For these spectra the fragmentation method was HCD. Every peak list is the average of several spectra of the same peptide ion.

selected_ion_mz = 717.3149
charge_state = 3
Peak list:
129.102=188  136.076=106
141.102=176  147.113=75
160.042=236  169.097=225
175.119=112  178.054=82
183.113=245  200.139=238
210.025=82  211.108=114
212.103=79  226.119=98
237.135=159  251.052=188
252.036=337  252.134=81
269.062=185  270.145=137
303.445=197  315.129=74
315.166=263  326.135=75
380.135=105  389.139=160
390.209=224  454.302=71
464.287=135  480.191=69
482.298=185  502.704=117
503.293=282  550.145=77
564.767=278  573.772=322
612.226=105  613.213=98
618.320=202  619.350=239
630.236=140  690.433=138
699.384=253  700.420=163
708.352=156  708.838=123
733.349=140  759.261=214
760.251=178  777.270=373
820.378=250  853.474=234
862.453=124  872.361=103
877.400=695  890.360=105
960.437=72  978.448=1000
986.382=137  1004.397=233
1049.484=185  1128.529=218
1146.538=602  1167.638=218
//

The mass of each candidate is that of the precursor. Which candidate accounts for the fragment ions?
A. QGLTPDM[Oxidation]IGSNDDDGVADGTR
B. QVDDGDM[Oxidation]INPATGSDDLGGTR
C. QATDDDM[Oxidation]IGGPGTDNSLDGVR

Chosen: B (QVDDGDM[Oxidation]INPATGSDDLGGTR). Matched b and y ions: 2 for A, 15 for B and 1 for C.

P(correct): 0.99
Peak labels:
978.448  y10
877.400  y9
1146.538  y12
777.270  b7
573.772  y12 2+
503.293  y5
564.767  y12-H2O 2+
315.166  a3
820.378  y8
200.139  a2
1004.397  b9
169.097  int PA
390.209  y4
1128.529  y12-H2O
759.261  b7-H2O
618.320  y6
1049.484  y11
760.251  b7-NH3
141.102  int PA-CO
733.349  y7
630.236  b6
986.382  b9-H2O
270.145  int PAT
211.108  b2-NH3
175.119  y1
890.360  b8
612.226  b6-H2O
613.213  b6-NH3
252.134  int PAT-H2O
212.103  int NP
326.135  b3-NH3
960.437  y10-H2O